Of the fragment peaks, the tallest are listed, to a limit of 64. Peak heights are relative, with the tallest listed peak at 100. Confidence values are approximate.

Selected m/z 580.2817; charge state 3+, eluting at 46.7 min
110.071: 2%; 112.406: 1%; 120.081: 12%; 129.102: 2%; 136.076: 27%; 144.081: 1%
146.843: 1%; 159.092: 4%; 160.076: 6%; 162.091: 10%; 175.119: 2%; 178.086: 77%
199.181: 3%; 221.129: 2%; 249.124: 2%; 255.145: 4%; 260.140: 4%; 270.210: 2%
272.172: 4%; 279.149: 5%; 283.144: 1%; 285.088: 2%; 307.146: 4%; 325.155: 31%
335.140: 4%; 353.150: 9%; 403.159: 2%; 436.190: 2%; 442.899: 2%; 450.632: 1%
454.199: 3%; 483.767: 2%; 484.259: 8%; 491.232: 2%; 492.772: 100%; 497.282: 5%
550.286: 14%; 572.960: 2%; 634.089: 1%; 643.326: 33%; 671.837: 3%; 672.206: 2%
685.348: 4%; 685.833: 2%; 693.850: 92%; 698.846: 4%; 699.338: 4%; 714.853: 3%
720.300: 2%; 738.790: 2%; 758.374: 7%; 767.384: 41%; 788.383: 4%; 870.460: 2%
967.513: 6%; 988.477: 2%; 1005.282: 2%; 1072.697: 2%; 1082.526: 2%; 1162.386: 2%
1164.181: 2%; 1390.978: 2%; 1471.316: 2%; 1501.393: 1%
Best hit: (ac)-YFTWDPSRFPQPR, 0.99
Molecular formula: C83H111N21O21 | Monoisotopic mass: 1737.8263 Da | Precursor error: -1.8 ppm | Bonds covered: 8 of 12 | Measured neutral mass: 1737.823 Da | Stretches of unproven order: P6-F9, P10-Q11
Interpreted peaks: 120.081 is immonium F, 136.076 is immonium Y, 159.092 is immonium W, 175.119 is y1, 178.086 is a1, 221.129 is int(FT-CO), 249.124 is int(FT), 255.145 is y2-NH3, 272.172 is y2, 325.155 is a2, 335.140 is b2-H2O, 353.150 is b2, 403.159 is int(TWD), 436.190 is b3-H2O, 454.199 is b3, 483.767 is y8-H2O++, 484.259 is y8-NH3++, 492.772 is y8++, 497.282 is y4, 550.286 is y9++, 643.326 is y10++, 693.850 is y11++, 758.374 is y12-H2O++, 767.384 is y12++, 870.460 is y7-NH3, 967.513 is y8-NH3

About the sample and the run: Material from Homo sapiens was analysed. Digestion enzyme: trypsin. The experiment used HCD for fragmentation.